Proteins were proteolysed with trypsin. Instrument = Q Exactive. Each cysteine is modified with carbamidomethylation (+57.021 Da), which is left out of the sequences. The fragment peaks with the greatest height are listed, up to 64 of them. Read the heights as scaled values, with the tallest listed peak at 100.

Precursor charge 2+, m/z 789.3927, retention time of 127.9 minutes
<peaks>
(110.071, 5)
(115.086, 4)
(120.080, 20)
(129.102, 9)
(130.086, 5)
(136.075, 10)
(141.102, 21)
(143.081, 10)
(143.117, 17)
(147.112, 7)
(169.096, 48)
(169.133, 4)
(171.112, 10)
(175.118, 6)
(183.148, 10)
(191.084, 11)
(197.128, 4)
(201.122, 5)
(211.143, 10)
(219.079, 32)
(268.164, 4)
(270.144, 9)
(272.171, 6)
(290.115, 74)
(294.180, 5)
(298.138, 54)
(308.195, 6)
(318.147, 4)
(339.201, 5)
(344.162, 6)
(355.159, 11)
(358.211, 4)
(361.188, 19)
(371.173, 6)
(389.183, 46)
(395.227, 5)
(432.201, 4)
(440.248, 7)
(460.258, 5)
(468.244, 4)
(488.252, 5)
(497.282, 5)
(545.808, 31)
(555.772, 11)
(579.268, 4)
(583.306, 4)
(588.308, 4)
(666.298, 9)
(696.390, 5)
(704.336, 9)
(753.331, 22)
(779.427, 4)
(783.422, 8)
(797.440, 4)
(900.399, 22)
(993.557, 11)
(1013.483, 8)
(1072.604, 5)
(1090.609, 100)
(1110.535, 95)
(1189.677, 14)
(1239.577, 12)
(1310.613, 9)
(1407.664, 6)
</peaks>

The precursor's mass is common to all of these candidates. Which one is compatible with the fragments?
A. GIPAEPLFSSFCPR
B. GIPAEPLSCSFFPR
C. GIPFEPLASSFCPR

Option A. Match counts for b and y ions: 18 for A, 14 for B and 11 for C.

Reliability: almost certain, 99%
Peaks accounted for: immonium F (120.080), a2 (143.117), b2 (171.112), y1 (175.118), b3 (268.164), y2 (272.171), int PAE (298.138), b4 (339.201), int PLF (358.211), y3 (432.201), a5 (440.248), b5 (468.244), y9^2+ (555.772), y4 (579.268), y5 (666.298), y12^2+ (704.336), y6 (753.331), y7 (900.399), y8 (1013.483), y9 (1110.535), y10 (1239.577), y11 (1310.613), y12 (1407.664)
Another precursor seems to contribute: SMAVVPPISLSTTFK (2+, m/z 789.43): y1 (147.112), b2 (219.079), b3 (290.115), y2 (294.180), b4 (389.183), y3 (395.227), b5 (488.252), y5 (583.306), y6 (696.390), y7 (783.422), y9 (993.557), y10 (1090.609), y11 (1189.677)